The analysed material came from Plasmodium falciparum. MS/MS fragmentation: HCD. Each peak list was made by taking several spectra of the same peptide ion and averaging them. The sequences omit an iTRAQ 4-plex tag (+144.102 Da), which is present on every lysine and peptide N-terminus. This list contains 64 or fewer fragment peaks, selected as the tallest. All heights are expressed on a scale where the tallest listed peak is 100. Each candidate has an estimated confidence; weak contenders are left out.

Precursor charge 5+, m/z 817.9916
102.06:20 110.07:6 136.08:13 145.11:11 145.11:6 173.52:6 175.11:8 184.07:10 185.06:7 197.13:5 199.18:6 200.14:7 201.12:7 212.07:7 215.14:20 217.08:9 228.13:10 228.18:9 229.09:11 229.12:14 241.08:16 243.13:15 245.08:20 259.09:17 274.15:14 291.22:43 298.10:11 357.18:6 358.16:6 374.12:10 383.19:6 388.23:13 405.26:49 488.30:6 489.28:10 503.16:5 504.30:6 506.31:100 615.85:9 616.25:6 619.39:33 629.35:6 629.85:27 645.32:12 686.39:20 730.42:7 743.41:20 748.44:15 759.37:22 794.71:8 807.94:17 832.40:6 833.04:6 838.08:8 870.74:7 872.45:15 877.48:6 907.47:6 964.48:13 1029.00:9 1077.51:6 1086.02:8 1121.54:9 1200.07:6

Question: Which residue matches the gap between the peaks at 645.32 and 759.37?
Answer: The gap amounts to 114.05; the matching residue is asparagine (N) at residue mass 114.04.

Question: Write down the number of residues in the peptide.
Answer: 30 amino acid residues.

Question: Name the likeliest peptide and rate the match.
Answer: EIEENINKLNEES[+79.9663]DENNNLEILDEEEITNK
Assignment confidence: very high, 99%
Next best: -

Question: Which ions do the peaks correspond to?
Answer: E immonium at 102.06, whole tag at 145.11, int(IT-H2O) at 197.13, int(NI-CO) at 200.14, int(LD-CO) at 201.12, int(IT) at 215.14, int(DE-CO) at 217.08, int(NI) at 228.13, int(NN) at 229.09, int(LD) at 229.12, int(EE-H2O) at 241.08, int(IE) at 243.13, int(DE) at 245.08, int(EE) at 259.09, b1 at 274.15, y1 at 291.22, int(ENI) at 357.18, int(LDE) at 358.16, int(DEE) at 374.12, y2-NH3 at 388.23, y2 at 405.26, y3-H2O at 488.30, y3-NH3 at 489.28, int(DEEE) at 503.16, y3 at 506.31, y4 at 619.39, b8²⁺ at 629.85, b4 at 645.32, b9²⁺ at 686.39, y5-H2O at 730.42, b10²⁺ at 743.41, y5 at 748.44, b5 at 759.37, b11²⁺ at 807.94, b6 at 872.45, y6 at 877.48, b14-H3PO4²⁺ at 964.48, b15-H3PO4²⁺ at 1029.00, b16-H3PO4²⁺ at 1086.02, y8 at 1121.54, b18-H3PO4²⁺ at 1200.07

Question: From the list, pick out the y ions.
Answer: y1, y2, y3, y4, y5, y6 and y8.

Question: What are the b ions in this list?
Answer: b1, b4, b5, b6, b8, b9, b10 and b11.

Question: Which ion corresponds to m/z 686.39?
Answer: m/z 686.39 represents b9²⁺, namely the first 9 residues (EIEENINKL), charge 2+.